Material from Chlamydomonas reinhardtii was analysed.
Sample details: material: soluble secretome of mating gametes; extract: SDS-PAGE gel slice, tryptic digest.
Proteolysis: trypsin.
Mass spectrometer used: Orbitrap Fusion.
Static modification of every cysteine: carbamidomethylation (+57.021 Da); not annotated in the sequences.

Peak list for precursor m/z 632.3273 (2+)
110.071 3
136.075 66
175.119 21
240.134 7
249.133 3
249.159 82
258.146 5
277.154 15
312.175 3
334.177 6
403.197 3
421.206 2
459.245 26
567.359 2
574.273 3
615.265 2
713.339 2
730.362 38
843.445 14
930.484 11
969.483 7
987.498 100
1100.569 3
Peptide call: YIGSLVGDFHR, probability 0.99
Modified residues: none | Theoretical neutral mass: 1262.6408 Da | Intensity explained: 98% | Bonds covered: 9 of 10 | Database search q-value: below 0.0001 | From protein: fructose-bisphosphatase (CHLRE_12g510650v5, A8IKQ0) | Residues: 325-335 | Taxon: Chlamydomonas reinhardtii | Neutral mass: 1262.640 Da
Fragment assignments: y9 987.498; a2 249.159; imm(Y) 136.075; y6 730.362; y3 459.245; y1 175.119; b2 277.154; y7 843.445; y8 930.484; IGS-H2O internal 240.134; y9-H2O 969.483; b3 334.177; IGS internal 258.146; b4-H2O 403.197; y4 574.273; imm(H) 110.071; y10 1100.569; y2 312.175; b4 421.206; y6-NH3 713.339